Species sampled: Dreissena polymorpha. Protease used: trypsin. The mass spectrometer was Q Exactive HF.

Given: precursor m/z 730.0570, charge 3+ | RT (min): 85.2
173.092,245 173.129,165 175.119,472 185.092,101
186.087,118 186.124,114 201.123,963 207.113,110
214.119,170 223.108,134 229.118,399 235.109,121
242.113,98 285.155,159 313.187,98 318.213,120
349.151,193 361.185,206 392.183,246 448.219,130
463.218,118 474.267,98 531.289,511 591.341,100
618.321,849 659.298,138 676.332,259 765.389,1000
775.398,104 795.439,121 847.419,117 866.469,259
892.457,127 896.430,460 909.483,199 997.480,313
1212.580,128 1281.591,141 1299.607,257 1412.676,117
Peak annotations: 318.213 y2, 591.341 y5, 795.439 y7, 909.483 y8, 173.092 b2, 892.457 y8-NH3, 242.113 b3-H2O, 847.419 b8-H2O
Rank 1: TASYIESLITTVNGFSSVK(carb)K 25%; alternatively TASYIESLITTVNGFSSVKK(carb) 15%; alternatively none of these 60%
Precursor neutral mass: 2187.149 Da